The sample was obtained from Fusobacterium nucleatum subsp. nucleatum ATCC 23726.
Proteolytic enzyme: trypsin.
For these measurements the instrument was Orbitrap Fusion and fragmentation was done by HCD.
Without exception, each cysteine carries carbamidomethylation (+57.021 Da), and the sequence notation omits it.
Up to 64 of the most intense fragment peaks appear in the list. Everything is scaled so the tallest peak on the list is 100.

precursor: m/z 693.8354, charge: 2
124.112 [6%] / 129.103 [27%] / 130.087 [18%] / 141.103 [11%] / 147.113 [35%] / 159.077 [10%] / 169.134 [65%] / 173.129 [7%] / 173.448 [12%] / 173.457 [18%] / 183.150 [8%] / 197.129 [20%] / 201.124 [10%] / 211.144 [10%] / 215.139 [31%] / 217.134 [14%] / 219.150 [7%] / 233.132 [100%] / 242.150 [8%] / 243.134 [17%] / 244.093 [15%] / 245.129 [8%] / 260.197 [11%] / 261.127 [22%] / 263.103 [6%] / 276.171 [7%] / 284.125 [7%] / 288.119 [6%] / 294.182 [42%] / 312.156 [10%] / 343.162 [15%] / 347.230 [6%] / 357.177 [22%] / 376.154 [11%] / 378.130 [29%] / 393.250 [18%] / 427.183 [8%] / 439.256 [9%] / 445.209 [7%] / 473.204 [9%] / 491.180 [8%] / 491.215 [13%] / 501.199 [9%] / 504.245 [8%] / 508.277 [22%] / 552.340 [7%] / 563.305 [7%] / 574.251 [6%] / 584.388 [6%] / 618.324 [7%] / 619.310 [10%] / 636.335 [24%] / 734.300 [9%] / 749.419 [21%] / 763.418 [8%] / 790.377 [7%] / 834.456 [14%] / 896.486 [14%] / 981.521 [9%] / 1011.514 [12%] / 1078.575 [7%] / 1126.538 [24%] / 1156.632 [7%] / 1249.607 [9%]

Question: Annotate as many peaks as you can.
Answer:
129.10	y1-H2O+
130.09	y1-NH3+
147.11	y1+
197.13	b2-CH4SO+
233.13	a2+
242.15	internal IQ
244.09	internal QD
261.13	b2+
263.10	internal DF
276.17	y2-H2O+
294.18	y2+
312.16	b3-CH4SO+
343.16	internal QDV
357.18	internal IQD
376.15	b3+
378.13	internal DDF
393.25	y3+
427.18	b4-CH4SO+
491.18	b4+
491.22	internal LDDF
504.25	internal DFIQ
508.28	y4+
574.25	b5-CH4SO+
618.32	y5-H2O+
619.31	y5-NH3+
636.34	y5+
749.42	y6+
896.49	y7+
1011.51	y8+
1126.54	y9+

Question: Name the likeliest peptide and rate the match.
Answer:
  M[Oxidation]LDDFIQDVFK - confident, 99%

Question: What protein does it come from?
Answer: Hydrolase, alpha/beta domain protein (HMPREF0397_0645, D5RBR0), residues 264 to 274.

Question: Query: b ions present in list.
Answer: b2, b3 and b4.